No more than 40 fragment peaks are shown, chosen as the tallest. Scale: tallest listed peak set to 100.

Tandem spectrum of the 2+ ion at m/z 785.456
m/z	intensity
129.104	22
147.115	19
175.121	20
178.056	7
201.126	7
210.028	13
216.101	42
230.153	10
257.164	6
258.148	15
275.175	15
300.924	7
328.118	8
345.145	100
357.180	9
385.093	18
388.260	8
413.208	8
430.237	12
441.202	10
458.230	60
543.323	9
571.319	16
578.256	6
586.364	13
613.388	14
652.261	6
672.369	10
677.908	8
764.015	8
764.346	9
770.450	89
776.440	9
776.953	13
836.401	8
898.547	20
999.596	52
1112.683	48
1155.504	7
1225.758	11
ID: TNEIITKPSPTLQK
Chance of being right: 0.99
Close rivals: -
Modifications: none
Matched intensity: 81%
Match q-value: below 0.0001
Precursor neutral mass: 1568.897 Da
Peak annotations: {"y(1)-H2O": 129.104, "y(1)": 147.115, "b(2)": 216.101, "TK internal": 230.153, "y(2)-H2O": 257.164, "y(2)-NH3": 258.148, "y(2)": 275.175, "b(3)-NH3": 328.118, "b(3)": 345.145, "NEI internal": 357.180, "y(3)": 388.260, "a(4)": 430.237, "b(4)-NH3": 441.202, "b(4)": 458.230, "a(5)": 543.323, "b(5)": 571.319, "y(5)": 586.364, "y(11)²⁺": 613.388, "b(6)": 672.369, "y(12)²⁺": 677.908, "y(7)": 770.450, "y(8)": 898.547, "y(9)": 999.596, "y(10)": 1112.683, "y(11)": 1225.758}

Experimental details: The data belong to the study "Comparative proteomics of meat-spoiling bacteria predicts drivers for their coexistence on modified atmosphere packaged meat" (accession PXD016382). The sample: material: bacterial cells; medium: meat simulation medium; time: exponential growth phase. Digestion was done with trypsin. The mass spectrometer used was Q Exactive HF-X, with HCD as the fragmentation method.